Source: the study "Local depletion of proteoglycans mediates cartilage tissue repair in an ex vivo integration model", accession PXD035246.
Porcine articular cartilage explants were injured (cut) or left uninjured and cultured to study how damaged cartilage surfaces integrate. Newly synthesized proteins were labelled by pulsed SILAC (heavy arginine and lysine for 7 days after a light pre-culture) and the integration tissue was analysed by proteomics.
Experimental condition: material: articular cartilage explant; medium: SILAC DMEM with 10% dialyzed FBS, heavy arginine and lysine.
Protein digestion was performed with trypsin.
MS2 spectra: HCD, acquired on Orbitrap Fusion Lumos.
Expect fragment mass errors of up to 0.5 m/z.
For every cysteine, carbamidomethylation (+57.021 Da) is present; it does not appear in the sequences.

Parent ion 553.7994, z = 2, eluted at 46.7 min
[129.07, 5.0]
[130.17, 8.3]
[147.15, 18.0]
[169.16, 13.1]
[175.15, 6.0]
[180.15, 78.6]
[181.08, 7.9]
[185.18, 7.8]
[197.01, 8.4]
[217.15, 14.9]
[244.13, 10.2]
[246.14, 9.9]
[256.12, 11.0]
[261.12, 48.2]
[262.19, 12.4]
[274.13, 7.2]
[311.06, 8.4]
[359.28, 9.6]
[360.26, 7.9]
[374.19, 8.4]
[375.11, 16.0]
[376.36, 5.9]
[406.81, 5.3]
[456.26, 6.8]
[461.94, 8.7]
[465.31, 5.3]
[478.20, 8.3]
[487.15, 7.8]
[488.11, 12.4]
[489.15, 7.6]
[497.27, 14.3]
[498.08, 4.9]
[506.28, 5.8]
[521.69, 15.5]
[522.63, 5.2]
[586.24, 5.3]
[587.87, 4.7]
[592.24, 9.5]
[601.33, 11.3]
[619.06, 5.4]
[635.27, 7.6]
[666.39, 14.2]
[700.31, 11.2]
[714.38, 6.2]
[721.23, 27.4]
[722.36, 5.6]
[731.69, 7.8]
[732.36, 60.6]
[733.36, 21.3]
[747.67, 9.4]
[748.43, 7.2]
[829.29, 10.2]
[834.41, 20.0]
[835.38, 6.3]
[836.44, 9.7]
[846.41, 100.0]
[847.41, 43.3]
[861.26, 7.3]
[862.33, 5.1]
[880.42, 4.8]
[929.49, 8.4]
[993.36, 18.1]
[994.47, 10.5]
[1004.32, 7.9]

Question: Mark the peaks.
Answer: 147.15: y1 +K | 246.14: y2 +V | 359.28: y3 +L | 506.28: y4 +F | 635.27: y5 +E | 732.36: y6 +P | 846.41: y7 +N | 993.36: y8 +M[Oxidation] | 497.27: y8++ | 261.12: b2 +IM[Oxidation] | 375.11: b3 +N | 601.33: b5 +PE | 861.26: b7 +FL | 129.07: y1-H2O | 714.38: y6-H2O | 733.36: y6 13C | 847.41: y7 13C | 862.33: b7 13C | 994.47: y8 13C

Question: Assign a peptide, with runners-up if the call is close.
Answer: IM[Oxidation]NPEFLVK, 99%

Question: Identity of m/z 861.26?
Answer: m/z 861.26 corresponds to b7, i.e. the first 7 residues (IMNPEFL), charge 1+.

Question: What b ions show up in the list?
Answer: b2, b3, b5 and b7.

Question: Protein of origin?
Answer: Vitrin (VIT, A0A8D1BXA4), residues 53 to 61 (shared; other genes: 3).

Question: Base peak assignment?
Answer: Ion: y7. m/z: 846.41. Corresponds to the last 7 residues (NPEFLVK), charge 1+.